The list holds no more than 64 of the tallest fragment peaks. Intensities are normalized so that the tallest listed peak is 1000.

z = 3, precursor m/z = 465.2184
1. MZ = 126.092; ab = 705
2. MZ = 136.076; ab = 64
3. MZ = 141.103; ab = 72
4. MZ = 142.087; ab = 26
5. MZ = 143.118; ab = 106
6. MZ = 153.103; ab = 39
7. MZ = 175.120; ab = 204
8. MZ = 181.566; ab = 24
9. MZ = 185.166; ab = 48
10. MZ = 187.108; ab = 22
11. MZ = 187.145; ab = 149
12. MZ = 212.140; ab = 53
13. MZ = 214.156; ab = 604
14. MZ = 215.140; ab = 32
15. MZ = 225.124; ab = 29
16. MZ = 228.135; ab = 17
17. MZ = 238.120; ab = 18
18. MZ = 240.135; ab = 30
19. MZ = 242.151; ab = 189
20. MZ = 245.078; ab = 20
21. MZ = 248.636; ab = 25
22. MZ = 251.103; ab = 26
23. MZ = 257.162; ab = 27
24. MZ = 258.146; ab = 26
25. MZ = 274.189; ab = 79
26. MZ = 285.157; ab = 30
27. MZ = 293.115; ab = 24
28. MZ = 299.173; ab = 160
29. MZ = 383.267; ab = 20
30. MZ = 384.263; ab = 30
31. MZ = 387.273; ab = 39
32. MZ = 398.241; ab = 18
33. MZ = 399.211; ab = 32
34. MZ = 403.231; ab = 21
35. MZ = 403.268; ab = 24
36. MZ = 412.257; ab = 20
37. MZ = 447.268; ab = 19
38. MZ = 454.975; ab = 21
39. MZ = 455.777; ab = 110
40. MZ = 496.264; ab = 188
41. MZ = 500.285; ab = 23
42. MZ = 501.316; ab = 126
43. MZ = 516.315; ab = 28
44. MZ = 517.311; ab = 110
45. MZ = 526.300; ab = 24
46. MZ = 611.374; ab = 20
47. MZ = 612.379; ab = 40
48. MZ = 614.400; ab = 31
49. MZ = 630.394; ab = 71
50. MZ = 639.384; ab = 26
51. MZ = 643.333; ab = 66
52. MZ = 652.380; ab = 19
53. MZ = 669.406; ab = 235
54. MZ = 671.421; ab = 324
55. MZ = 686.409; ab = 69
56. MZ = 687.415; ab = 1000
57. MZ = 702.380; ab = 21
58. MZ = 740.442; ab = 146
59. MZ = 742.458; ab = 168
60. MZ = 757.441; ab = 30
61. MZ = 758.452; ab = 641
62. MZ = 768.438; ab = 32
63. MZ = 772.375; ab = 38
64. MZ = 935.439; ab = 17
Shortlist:
  TLEDYEFPSHR, probability 90%
Chemical formula: C62H88N16O21
Calculated mass: 1392.6310 Da
Mass error: +1.7 ppm
Protein's organism: Saccharomyces cerevisiae
Order not shown by the fragments: T1-L2, E3-D4, S9-H10
Assignments:
1. MZ = 126.092; ab = 705; ion = n/a
2. MZ = 136.076; ab = 64; ion = imm(Y)
3. MZ = 141.103; ab = 72; ion = n/a
4. MZ = 142.087; ab = 26; ion = n/a
5. MZ = 143.118; ab = 106; ion = n/a
6. MZ = 153.103; ab = 39; ion = n/a
7. MZ = 175.120; ab = 204; ion = y1
8. MZ = 181.566; ab = 24; ion = n/a
9. MZ = 185.166; ab = 48; ion = n/a
10. MZ = 187.108; ab = 22; ion = n/a
11. MZ = 187.145; ab = 149; ion = a2
12. MZ = 212.140; ab = 53; ion = n/a
13. MZ = 214.156; ab = 604; ion = n/a
14. MZ = 215.140; ab = 32; ion = b2
15. MZ = 225.124; ab = 29; ion = n/a
16. MZ = 228.135; ab = 17; ion = n/a
17. MZ = 238.120; ab = 18; ion = n/a
18. MZ = 240.135; ab = 30; ion = n/a
19. MZ = 242.151; ab = 189; ion = n/a
20. MZ = 245.078; ab = 20; ion = n/a
21. MZ = 248.636; ab = 25; ion = y4²⁺
22. MZ = 251.103; ab = 26; ion = n/a
23. MZ = 257.162; ab = 27; ion = n/a
24. MZ = 258.146; ab = 26; ion = n/a
25. MZ = 274.189; ab = 79; ion = n/a
26. MZ = 285.157; ab = 30; ion = n/a
27. MZ = 293.115; ab = 24; ion = n/a
28. MZ = 299.173; ab = 160; ion = n/a
29. MZ = 383.267; ab = 20; ion = n/a
30. MZ = 384.263; ab = 30; ion = n/a
31. MZ = 387.273; ab = 39; ion = n/a
32. MZ = 398.241; ab = 18; ion = n/a
33. MZ = 399.211; ab = 32; ion = y3
34. MZ = 403.231; ab = 21; ion = n/a
35. MZ = 403.268; ab = 24; ion = n/a
36. MZ = 412.257; ab = 20; ion = n/a
37. MZ = 447.268; ab = 19; ion = n/a
38. MZ = 454.975; ab = 21; ion = n/a
39. MZ = 455.777; ab = 110; ion = n/a
40. MZ = 496.264; ab = 188; ion = y4
41. MZ = 500.285; ab = 23; ion = n/a
42. MZ = 501.316; ab = 126; ion = n/a
43. MZ = 516.315; ab = 28; ion = n/a
44. MZ = 517.311; ab = 110; ion = n/a
45. MZ = 526.300; ab = 24; ion = n/a
46. MZ = 611.374; ab = 20; ion = n/a
47. MZ = 612.379; ab = 40; ion = n/a
48. MZ = 614.400; ab = 31; ion = n/a
49. MZ = 630.394; ab = 71; ion = n/a
50. MZ = 639.384; ab = 26; ion = n/a
51. MZ = 643.333; ab = 66; ion = y5
52. MZ = 652.380; ab = 19; ion = n/a
53. MZ = 669.406; ab = 235; ion = n/a
54. MZ = 671.421; ab = 324; ion = n/a
55. MZ = 686.409; ab = 69; ion = n/a
56. MZ = 687.415; ab = 1000; ion = n/a
57. MZ = 702.380; ab = 21; ion = n/a
58. MZ = 740.442; ab = 146; ion = n/a
59. MZ = 742.458; ab = 168; ion = n/a
60. MZ = 757.441; ab = 30; ion = n/a
61. MZ = 758.452; ab = 641; ion = n/a
62. MZ = 768.438; ab = 32; ion = n/a
63. MZ = 772.375; ab = 38; ion = y6
64. MZ = 935.439; ab = 17; ion = y7

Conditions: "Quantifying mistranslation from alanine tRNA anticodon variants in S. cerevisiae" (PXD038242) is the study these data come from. Sample source (organism): Saccharomyces cerevisiae. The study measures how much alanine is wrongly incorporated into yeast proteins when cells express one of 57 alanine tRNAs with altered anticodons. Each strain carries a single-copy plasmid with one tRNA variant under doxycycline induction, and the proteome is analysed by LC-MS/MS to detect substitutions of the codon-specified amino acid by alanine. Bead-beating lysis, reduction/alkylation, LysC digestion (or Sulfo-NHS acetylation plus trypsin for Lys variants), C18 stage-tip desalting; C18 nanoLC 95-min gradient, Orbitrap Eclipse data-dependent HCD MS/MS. Conditions of this sample: material: cells; medium: medium lacking leucine and uracil. For digestion, trypsin was used. MS2 spectra: HCD, acquired on Orbitrap Eclipse.